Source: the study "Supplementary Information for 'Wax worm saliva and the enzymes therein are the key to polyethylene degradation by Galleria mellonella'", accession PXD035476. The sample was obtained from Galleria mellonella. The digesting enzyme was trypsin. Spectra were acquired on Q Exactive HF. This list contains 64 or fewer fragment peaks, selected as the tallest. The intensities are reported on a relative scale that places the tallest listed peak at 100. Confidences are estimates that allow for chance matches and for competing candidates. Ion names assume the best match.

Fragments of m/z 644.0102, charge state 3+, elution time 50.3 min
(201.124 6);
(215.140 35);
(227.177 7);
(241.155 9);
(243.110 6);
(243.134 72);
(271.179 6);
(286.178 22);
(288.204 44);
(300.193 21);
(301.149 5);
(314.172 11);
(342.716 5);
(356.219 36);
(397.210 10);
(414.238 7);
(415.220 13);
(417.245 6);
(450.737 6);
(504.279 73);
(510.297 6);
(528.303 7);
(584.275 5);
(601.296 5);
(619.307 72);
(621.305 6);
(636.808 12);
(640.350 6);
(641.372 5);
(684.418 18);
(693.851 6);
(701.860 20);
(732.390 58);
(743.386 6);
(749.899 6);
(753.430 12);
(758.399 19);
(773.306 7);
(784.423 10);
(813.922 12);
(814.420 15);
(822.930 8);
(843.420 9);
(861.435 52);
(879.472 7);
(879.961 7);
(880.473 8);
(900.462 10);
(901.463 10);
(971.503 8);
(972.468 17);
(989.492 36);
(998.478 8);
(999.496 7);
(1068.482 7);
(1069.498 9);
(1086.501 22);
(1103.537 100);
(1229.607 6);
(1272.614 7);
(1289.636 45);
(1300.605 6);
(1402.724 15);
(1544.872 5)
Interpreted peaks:
288.204: y2
417.245: y3
504.279: y4
619.307: y5
732.390: y6
861.435: y7
989.492: y8
1103.537: y9
1289.636: y10
1402.724: y11
701.860: y11^2+
758.399: y12^2+
822.930: y13^2+
879.472: y14^2+
286.178: b3
415.220: b4
528.303: b5
271.179: y2-NH3
601.296: y5-H2O
301.149: y5-H2O^2+
843.420: y7-H2O
972.468: y8-NH3
1086.501: y9-NH3
1272.614: y10-NH3
636.808: y10-NH3^2+
749.899: y12-NH3^2+
813.922: y13-H2O^2+
814.420: y13-NH3^2+
397.210: b4-H2O
510.297: b5-H2O
215.140: internal LE-CO
227.177: internal LL
243.110: internal NQ
243.134: internal LE
300.193: internal LK(cm)
314.172: internal ALE
356.219: internal LEL
414.238: internal LK(cm)N
Proposed peptides:
#1 TALELLK(cm)NQELDSEIR 0.75
Neutral mass: 1929.009 Da